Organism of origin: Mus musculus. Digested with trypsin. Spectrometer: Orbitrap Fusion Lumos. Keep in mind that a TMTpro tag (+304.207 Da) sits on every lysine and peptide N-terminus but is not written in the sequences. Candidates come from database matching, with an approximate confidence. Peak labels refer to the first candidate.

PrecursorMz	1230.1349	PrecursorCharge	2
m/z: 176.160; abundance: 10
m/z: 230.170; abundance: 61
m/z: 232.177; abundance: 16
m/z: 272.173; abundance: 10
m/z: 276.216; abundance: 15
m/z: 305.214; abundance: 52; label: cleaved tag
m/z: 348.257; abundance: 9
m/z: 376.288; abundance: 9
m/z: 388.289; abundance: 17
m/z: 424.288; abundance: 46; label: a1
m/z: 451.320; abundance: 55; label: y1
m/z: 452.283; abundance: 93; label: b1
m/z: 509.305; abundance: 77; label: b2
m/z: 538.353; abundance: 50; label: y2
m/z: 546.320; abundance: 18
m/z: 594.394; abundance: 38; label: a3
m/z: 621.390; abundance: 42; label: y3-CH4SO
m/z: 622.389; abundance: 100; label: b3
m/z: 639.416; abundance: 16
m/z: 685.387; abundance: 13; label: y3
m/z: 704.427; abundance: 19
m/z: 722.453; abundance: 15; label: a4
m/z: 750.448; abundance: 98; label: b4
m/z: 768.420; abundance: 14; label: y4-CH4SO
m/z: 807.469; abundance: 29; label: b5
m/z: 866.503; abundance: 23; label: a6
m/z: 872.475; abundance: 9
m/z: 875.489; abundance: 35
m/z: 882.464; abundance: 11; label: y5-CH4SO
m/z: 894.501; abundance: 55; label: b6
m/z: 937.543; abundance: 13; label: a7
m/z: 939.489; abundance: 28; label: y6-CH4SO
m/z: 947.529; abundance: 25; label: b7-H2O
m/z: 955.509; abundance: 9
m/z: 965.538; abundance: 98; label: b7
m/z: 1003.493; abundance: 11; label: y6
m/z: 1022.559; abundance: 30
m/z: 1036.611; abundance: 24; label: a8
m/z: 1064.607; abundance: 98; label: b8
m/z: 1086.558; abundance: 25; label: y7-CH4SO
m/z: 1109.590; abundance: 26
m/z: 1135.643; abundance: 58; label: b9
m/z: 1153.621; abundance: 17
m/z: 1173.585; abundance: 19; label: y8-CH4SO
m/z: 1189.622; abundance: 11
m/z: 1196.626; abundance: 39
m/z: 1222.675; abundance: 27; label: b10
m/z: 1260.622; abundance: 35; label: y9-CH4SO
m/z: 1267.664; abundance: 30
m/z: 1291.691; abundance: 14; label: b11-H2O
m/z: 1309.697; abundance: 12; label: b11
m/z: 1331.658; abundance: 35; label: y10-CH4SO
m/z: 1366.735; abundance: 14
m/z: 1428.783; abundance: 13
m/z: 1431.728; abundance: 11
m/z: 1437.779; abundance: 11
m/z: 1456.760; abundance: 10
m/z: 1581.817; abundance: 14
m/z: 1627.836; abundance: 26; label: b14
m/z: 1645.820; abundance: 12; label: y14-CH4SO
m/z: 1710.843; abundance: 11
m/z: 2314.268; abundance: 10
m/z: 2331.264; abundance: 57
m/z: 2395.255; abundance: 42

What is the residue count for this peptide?
18 residues.

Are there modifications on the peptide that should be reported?
Yes, the following: oxidation on M15 and oxidation on M16.

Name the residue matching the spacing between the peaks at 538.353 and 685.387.
For a gap of 147.034, the match is methionine (M) with oxidation, with residue mass 147.035.

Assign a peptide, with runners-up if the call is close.
FGLQGSAVASSFGNM(ox)M(ox)SK (confidence 0.99)

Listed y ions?
y1, y2, y3 and y6.

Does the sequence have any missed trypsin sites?
No, none.

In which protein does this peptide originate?
Pantothenate kinase 1 (Pank1, Q8K4K6), residues 436 to 453.